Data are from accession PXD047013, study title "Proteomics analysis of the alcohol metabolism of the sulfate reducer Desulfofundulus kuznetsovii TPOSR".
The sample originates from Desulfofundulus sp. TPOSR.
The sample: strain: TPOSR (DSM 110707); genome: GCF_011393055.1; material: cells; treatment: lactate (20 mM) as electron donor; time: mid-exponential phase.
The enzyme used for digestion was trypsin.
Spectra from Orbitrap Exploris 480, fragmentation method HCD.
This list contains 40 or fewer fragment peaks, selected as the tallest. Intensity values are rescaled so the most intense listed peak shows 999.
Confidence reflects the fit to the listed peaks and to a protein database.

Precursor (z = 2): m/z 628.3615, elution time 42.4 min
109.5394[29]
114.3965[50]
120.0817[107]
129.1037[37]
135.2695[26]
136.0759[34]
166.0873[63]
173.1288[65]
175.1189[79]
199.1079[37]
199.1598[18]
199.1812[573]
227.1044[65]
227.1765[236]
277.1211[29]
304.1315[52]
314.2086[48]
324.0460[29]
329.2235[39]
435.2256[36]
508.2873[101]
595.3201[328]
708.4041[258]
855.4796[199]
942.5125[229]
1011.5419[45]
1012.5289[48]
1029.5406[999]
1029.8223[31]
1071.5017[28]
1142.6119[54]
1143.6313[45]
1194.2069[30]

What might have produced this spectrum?
LLSSFLSGYLR
Confidence in the match: confident

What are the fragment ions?
120.0817: imm F
136.0759: imm Y
175.1189: y1
199.1812: a2
227.1765: b2
314.2086: b3
435.2256: LSSF internal
508.2873: y4
595.3201: y5
708.4041: y6
855.4796: y7
942.5125: y8
1011.5419: y9-H2O
1029.5406: y9
1142.6119: y10

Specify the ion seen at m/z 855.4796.
The peak at m/z 855.4796 is assigned to y7, which represents the last 7 residues (FLSGYLR), charge 1+.

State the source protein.
Flagellar motor switch protein FliM (SAMN02745219_01558, A0A1M6FUS6, Desulfofundulus thermosubterraneus), residues 64 to 74.